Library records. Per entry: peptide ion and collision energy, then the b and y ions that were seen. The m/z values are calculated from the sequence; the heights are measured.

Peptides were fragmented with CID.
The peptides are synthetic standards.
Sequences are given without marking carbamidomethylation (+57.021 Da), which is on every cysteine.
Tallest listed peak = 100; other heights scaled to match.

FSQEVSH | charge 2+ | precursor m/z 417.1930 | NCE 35
- 156.0768	8 [y1]
- 235.1077	52 [b2]
- 236.1135	8 [y4++]
- 243.1088	17 [y2]
- 300.1428	34 [y5++]
- 342.1772	20 [y3]
- 343.6588	8 [y6++]
- 363.1663	8 [b3]
- 471.2198	51 [y4]
- 492.2089	12 [b4]
- 591.2773	6 [b5]
- 599.2784	100 [y5]
- 678.3093	4 [b6]
- 686.3104	42 [y6]

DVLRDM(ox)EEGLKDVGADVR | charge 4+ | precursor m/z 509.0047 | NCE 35
- 215.1026	5 [b2]
- 274.1874	5 [y2]
- 389.2143	2 [y3]
- 438.2000	1 [b7++]
- 515.2880	3 [y10++]
- 517.2729	2 [y5]
- 569.2773	7 [y15+++]
- 579.8093	2 [y11++]
- 587.7740	1 [b10++]
- 606.9720	100 [y16+++]
- 644.3306	2 [y12++]
- 709.3350	2 [b12++]
- 758.8692	2 [b13++]
- 787.3799	2 [b14++]

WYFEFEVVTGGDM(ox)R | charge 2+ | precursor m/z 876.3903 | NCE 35
- 322.1544	20 [y2]
- 350.1499	6 [b2]
- 376.1738	2 [y7++]
- 437.1813	4 [y3]
- 494.2028	16 [y4]
- 497.2183	7 [b3]
- 551.2242	71 [y5]
- 563.7635	1 [y10++]
- 626.2609	8 [b4]
- 628.2848	2 [y11++]
- 652.2719	100 [y6]
- 701.8190	8 [y12++]
- 751.3403	75 [y7]
- 773.3293	16 [b5]
- 783.3506	3 [y13++]
- 850.4088	45 [y8]
- 902.3719	18 [b6]
- 979.4513	41 [y9]
- 1001.4404	48 [b7]
- 1100.5088	58 [b8]
- 1126.5198	33 [y10]
- 1201.5564	34 [b9]
- 1255.5624	19 [y11]
- 1258.5779	11 [b10]
- 1315.5994	5 [b11]
- 1402.6307	32 [y12]
- 1430.6263	6 [b12]
- 1577.6617	5 [b13]

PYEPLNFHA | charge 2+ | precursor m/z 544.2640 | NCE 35
- 227.1139	4 [y2]
- 261.1234	34 [b2]
- 374.1823	6 [y3]
- 390.1660	59 [b3]
- 414.2060	1 [y7++]
- 487.2187	2 [b4]
- 488.2252	7 [y4]
- 495.7376	3 [y8++]
- 499.7402	46 [b8++]
- 600.3028	3 [b5]
- 601.3093	3 [y5]
- 698.3621	100 [y6]
- 714.3457	3 [b6]
- 827.4046	39 [y7]
- 861.4141	8 [b7]
- 990.4680	9 [y8]

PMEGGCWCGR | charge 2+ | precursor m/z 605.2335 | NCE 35
- 175.1190	3 [y1]
- 229.1005	16 [b2]
- 232.1404	6 [y2]
- 358.1431	17 [b3]
- 369.6442	3 [y5++]
- 392.1711	11 [y3]
- 415.1646	6 [b4]
- 426.6656	2 [y7++]
- 472.1860	4 [b5]
- 491.1869	5 [y8++]
- 556.7072	19 [y9++]
- 578.2504	22 [y4]
- 632.2167	5 [b6]
- 738.2810	13 [y5]
- 795.3025	14 [y6]
- 818.2960	6 [b7]
- 852.3240	63 [y7]
- 978.3267	4 [b8]
- 981.3666	100 [y8]
- 1035.3481	4 [b9]
- 1112.4070	14 [y9]

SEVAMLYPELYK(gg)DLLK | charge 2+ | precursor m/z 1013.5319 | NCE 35
- 316.1503	2 [b3]
- 373.2809	1 [y3]
- 387.1874	3 [b4]
- 488.3079	2 [y4]
- 518.2279	4 [b5]
- 568.3215	1 [y8++]
- 616.8479	2 [y9++]
- 631.3120	10 [b6]
- 698.3796	3 [y10++]
- 730.4457	3 [y5]
- 754.9216	1 [y11++]
- 794.3753	12 [b7]
- 820.4418	3 [y12++]
- 855.9604	7 [y13++]
- 893.5091	7 [y6]
- 905.4946	5 [y14++]
- 970.0159	7 [y15++]
- 1133.5547	2 [b10]
- 1135.6357	1 [y8]
- 1232.6885	100 [y9]
- 1296.6180	1 [b11]
- 1395.7518	48 [y10]
- 1508.8359	13 [y11]
- 1639.8763	4 [y12]
- 1653.7828	1 [b13]
- 1710.9135	1 [y13]
- 1766.8669	1 [b14]
- 1879.9510	1 [b15]

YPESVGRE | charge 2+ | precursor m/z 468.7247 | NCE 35
- 261.1234	11 [b2]
- 361.1830	18 [y3]
- 387.1931	100 [y7++]
- 390.1660	9 [b3]
- 395.1981	5 [b7++]
- 460.2514	22 [y4]
- 547.2834	25 [y5]
- 576.2664	4 [b5]
- 676.3260	35 [y6]
- 773.3788	10 [y7]

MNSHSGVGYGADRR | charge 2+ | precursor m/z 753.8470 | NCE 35
- 246.0907	1 [b2]
- 331.2201	59 [y2]
- 446.2470	2 [y3]
- 470.1816	5 [b4]
- 531.2271	1 [b11++]
- 557.2137	14 [b5]
- 587.7892	5 [y11++]
- 614.2351	5 [b6]
- 631.3052	12 [y12++]
- 666.7911	3 [b13++]
- 688.3267	7 [y13++]
- 713.3035	23 [b7]
- 737.3689	9 [y6]
- 770.3250	5 [b8]
- 794.3904	6 [y7]
- 893.4588	2 [y8]
- 933.3883	14 [b9]
- 950.4802	3 [y9]
- 990.4098	3 [b10]
- 1037.5123	6 [y10]
- 1061.4469	4 [b11]
- 1174.5712	2 [y11]
- 1176.4739	100 [b12]
- 1332.5750	21 [b13]

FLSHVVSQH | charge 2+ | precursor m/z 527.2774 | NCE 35
- 156.0768	9 [y1]
- 243.1290	2 [b4++]
- 261.1598	9 [b2]
- 285.1557	6 [y5++]
- 342.1974	2 [b6++]
- 348.1918	7 [b3]
- 353.6852	7 [y6++]
- 371.1674	26 [y3]
- 397.2012	53 [y7++]
- 449.7427	100 [b8++]
- 453.7432	10 [y8++]
- 470.2358	52 [y4]
- 485.2507	29 [b4]
- 569.3042	27 [y5]
- 584.3191	18 [b5]
- 683.3875	19 [b6]
- 706.3631	8 [y6]
- 770.4196	4 [b7]
- 793.3951	36 [y7]
- 898.4781	23 [b8]
- 906.4792	4 [y8]

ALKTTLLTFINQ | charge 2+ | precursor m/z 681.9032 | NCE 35
- 261.1194	31 [y2]
- 313.2234	3 [b3]
- 371.2471	2 [b7++]
- 374.2034	16 [y3]
- 414.2711	3 [b4]
- 495.3051	3 [b9++]
- 515.3188	8 [b5]
- 521.2719	45 [y4]
- 551.8472	13 [b10++]
- 589.8426	11 [y10++]
- 608.8687	34 [b11++]
- 622.3195	100 [y5]
- 628.4028	46 [b6]
- 646.3846	8 [y11++]
- 735.4036	30 [y6]
- 741.4869	82 [b7]
- 842.5346	51 [b8]
- 848.4876	10 [y7]
- 949.5353	4 [y8]
- 989.6030	24 [b9]
- 1050.5830	11 [y9]
- 1102.6870	73 [b10]
- 1178.6780	5 [y10]
- 1216.7300	33 [b11]

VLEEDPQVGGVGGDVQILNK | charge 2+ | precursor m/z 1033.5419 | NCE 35
- 342.2024	1 [b3]
- 374.2398	11 [y3]
- 471.2449	2 [b4]
- 487.3239	9 [y4]
- 586.2719	18 [b5]
- 615.3824	9 [y5]
- 683.3246	2 [b6]
- 714.4509	9 [y6]
- 740.9095	38 [y15++]
- 798.4230	8 [y16++]
- 811.3832	14 [b7]
- 829.4778	5 [y7]
- 862.9443	7 [y17++]
- 886.4993	13 [y8]
- 910.4517	68 [b8]
- 927.4656	19 [y18++]
- 943.5208	65 [y9]
- 967.4731	15 [b9]
- 984.0076	2 [y19++]
- 1024.4945	15 [b10]
- 1042.5891	6 [y10]
- 1099.6106	20 [y11]
- 1123.5630	38 [b11]
- 1156.6321	100 [y12]
- 1180.5845	9 [b12]
- 1237.6060	3 [b13]
- 1255.7004	22 [y13]
- 1352.6328	5 [b14]
- 1383.7590	2 [y14]
- 1451.7013	10 [b15]
- 1480.8118	62 [y15]
- 1579.7599	10 [b16]
- 1595.8387	10 [y16]
- 1692.8439	16 [b17]
- 1724.8813	2 [y17]
- 1805.9280	11 [b18]
- 1919.9709	3 [b19]

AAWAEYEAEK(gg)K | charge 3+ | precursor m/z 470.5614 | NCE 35
- 143.0815	3 [b2]
- 295.1689	2 [y4++]
- 329.1608	3 [b3]
- 389.2507	2 [y2]
- 400.1979	2 [b4]
- 441.2218	4 [y6++]
- 505.7431	3 [y7++]
- 518.2933	3 [y3]
- 529.2405	2 [b5]
- 541.2617	20 [y8++]
- 589.3304	5 [y4]
- 634.3013	100 [y9++]
- 669.8199	3 [y10++]
- 692.3038	1 [b6]
- 821.3464	1 [b7]

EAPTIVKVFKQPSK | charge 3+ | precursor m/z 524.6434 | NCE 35
- 367.7134	7 [y6++]
- 417.2476	7 [y7++]
- 481.2951	50 [y8++]
- 530.8293	93 [y9++]
- 587.3511	43 [y5]
- 637.8952	36 [y11++]
- 686.4216	100 [y12++]
- 713.4086	21 [b13++]
- 734.4196	14 [y6]

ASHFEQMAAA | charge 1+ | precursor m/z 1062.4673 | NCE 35
- 443.2037	1 [b4]
- 572.2463	4 [b5]
- 700.3049	10 [b6]
- 767.3392	1 [y7]
- 831.3454	31 [b7]
- 902.3825	66 [b8]
- 904.3982	11 [y8]
- 973.4196	100 [b9]